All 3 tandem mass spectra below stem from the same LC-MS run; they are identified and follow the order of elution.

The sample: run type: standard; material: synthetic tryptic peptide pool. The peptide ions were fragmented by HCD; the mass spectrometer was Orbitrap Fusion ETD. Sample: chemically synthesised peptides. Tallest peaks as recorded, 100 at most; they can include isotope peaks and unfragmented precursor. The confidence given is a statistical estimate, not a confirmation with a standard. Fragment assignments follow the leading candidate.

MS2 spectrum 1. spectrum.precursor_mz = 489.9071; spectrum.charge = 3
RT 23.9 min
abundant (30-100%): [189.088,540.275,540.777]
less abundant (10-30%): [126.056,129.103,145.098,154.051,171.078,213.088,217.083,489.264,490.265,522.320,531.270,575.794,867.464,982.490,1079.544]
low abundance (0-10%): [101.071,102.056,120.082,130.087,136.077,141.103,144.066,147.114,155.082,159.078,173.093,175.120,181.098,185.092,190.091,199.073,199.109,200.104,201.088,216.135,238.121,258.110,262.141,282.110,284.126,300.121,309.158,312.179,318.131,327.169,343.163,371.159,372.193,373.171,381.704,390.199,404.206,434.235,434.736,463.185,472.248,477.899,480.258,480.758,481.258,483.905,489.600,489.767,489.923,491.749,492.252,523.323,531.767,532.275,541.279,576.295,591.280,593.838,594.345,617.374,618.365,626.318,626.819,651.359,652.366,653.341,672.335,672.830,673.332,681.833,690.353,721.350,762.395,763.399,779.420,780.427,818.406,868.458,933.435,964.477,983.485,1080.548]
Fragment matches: 101.071 (imm Q) | 102.056 (imm E) | 129.103 (y(1)-18) | 130.087 (y(1)-17) | 136.077 (imm Y) | 145.098 (TA-28 internal) | 147.114 (y(1)) | 155.082 (TA-18 internal) | 173.093 (TA internal) | 185.092 (PD-28 internal) | 189.088 (a(2)) | 190.091 (a(2) isotope) | 199.073 (b(2)-18) | 213.088 (PD internal) | 217.083 (b(2)) | 262.141 (y(2)) | 284.126 (APD internal) | 300.121 (b(3)-18) | 318.131 (b(3)) | 343.163 (VQD internal) | 371.159 (b(4)-18) | 372.193 (y(3)-18) | 373.171 (y(3)-17) | 390.199 (y(3)) | 434.235 (y(7)^2) | 434.736 (y(7)^2 isotope) | 463.185 (PDSY internal) | 472.248 (y(4)-17) | 483.905 (parent-18^3) | 491.749 (y(8)^2) | 492.252 (y(8)^2 isotope) | 531.270 (y(9)-18^2) | 531.767 (y(9)-18^2 isotope) | 532.275 (y(9)-18^2 2nd isotope) | 540.275 (y(9)^2) | 540.777 (y(9)^2 isotope) | 541.279 (y(9)^2 2nd isotope) | 575.794 (y(10)^2) | 576.295 (y(10)^2 isotope) | 591.280 (PDSYK internal) | 626.318 (y(11)^2) | 626.819 (y(11)^2 isotope) | 681.833 (y(12)-18^2) | 690.353 (PDSYKV internal) | 780.427 (y(6)) | 867.464 (y(7)) | 868.458 (y(7) isotope) | 964.477 (y(8)-18) | 982.490 (y(8)) | 983.485 (y(8) isotope) | 1079.544 (y(9)) | 1080.548 (y(9) isotope)
Putative IDs:
#1 SETAPDSYKVQDK, 99%

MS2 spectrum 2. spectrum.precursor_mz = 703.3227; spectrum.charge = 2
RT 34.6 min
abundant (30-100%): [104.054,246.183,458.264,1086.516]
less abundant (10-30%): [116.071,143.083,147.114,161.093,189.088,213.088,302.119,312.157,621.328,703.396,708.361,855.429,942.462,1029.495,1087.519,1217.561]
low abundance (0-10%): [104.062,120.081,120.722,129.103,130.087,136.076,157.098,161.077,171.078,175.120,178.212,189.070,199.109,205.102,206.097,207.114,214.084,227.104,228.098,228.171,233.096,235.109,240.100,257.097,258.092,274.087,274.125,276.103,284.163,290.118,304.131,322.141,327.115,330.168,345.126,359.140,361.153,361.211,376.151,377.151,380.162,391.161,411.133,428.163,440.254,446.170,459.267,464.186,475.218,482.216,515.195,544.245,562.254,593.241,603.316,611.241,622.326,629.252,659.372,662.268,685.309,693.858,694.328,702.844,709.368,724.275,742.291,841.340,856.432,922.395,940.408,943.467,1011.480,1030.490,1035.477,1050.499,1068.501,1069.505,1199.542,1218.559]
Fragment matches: 104.054 (imm M) | 120.081 (imm F) | 129.103 (y(1)-18) | 130.087 (y(1)-17) | 136.076 (imm Y) | 147.114 (y(1)) | 161.077 (MG-28 internal) | 161.093 (a(2)) | 171.078 (b(2)-18) | 189.070 (MG internal) | 189.088 (b(2)) | 205.102 (TM-28 internal) | 207.114 (SF-28 internal) | 213.088 (PD internal) | 228.171 (y(2)-18) | 233.096 (TM internal) | 235.109 (SF internal) | 246.183 (y(2)) | 258.092 (MGS-18 internal) | 276.103 (MGS internal) | 290.118 (TMG internal) | 302.119 (b(3)-18) | 304.131 (SSF-18 internal) | 312.157 (PDV internal) | 322.141 (SSF internal) | 359.140 (b(4)-18) | 361.211 (y(3)) | 376.151 (YPD internal) | 377.151 (b(4)) | 440.254 (y(4)-18) | 446.170 (b(5)-18) | 458.264 (y(4)) | 459.267 (y(4) isotope) | 464.186 (b(5)) | 475.218 (YPDV internal) | 603.316 (y(5)-18) | 621.328 (y(5)) | 622.326 (y(5) isotope) | 708.361 (y(6)) | 709.368 (y(6) isotope) | 855.429 (y(7)) | 856.432 (y(7) isotope) | 942.462 (y(8)) | 943.467 (y(8) isotope) | 1011.480 (y(9)-18) | 1029.495 (y(9)) | 1030.490 (y(9) isotope) | 1068.501 (y(10)-18) | 1069.505 (y(10)-18 isotope) | 1086.516 (y(10)) | 1087.519 (y(10) isotope) | 1199.542 (y(11)-18) | 1217.561 (y(11)) | 1218.559 (y(11) isotope)
Putative IDs:
#1 STMGSSFSYPDVK, 99%

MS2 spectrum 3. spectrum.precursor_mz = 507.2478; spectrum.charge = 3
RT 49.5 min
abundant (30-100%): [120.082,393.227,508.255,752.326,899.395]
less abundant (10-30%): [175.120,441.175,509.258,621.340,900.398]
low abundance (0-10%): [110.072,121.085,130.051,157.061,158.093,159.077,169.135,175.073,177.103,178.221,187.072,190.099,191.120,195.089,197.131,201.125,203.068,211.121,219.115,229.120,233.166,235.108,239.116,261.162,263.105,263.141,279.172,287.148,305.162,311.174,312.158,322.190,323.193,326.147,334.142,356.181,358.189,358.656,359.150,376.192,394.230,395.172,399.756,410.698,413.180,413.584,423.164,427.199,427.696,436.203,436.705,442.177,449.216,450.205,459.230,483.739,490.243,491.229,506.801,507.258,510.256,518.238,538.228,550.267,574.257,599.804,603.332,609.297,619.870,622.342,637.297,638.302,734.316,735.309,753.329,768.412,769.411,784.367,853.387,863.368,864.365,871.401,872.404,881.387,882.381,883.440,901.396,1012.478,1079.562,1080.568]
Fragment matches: 110.072 (imm H) | 120.082 (imm F) | 121.085 (imm F isotope) | 158.093 (y(1)-17) | 159.077 (DA-28 internal) | 169.135 (PV-28 internal) | 175.073 (a(2)) | 175.120 (y(1)) | 187.072 (DA internal) | 191.120 (AF-28 internal) | 197.131 (PV internal) | 201.125 (LD-28 internal) | 203.068 (b(2)) | 211.121 (TH-28 internal) | 219.115 (AF internal) | 229.120 (LD internal) | 233.166 (FL-28 internal) | 235.108 (DF-28 internal) | 239.116 (TH internal) | 261.162 (FL internal) | 263.105 (DF internal) | 305.162 (y(2)-17) | 311.174 (y(5)^2) | 312.158 (PVD internal) | 322.190 (y(2)) | 323.193 (y(2) isotope) | 326.147 (STH internal) | 334.142 (DAF internal) | 376.192 (DFL internal) | 393.227 (y(3)) | 394.230 (y(3) isotope) | 413.180 (a(4)) | 423.164 (b(4)-18) | 441.175 (b(4)) | 442.177 (b(4) isotope) | 449.216 (HPVD internal) | 450.205 (b(8)^2) | 459.230 (PVDF internal) | 490.243 (y(4)-18) | 491.229 (y(4)-17) | 538.228 (b(5)) | 599.804 (y(10)-18^2) | 603.332 (y(5)-18) | 609.297 (a(6)) | 621.340 (y(5)) | 622.342 (y(5) isotope) | 637.297 (b(6)) | 638.302 (b(6) isotope) | 734.316 (b(7)-18) | 735.309 (b(7)-18 isotope) | 752.326 (b(7)) | 753.329 (b(7) isotope) | 768.412 (y(6)) | 769.411 (y(6) isotope) | 871.401 (a(8)) | 872.404 (a(8) isotope) | 881.387 (b(8)-18) | 882.381 (b(8)-18 isotope) | 883.440 (y(7)) | 899.395 (b(8)) | 900.398 (b(8) isotope) | 901.396 (b(8) 2nd isotope) | 1012.478 (b(9)) | 1079.562 (y(9)) | 1080.568 (y(9) isotope)
Putative IDs:
#1 DSTHPVDFLDAFR, 99%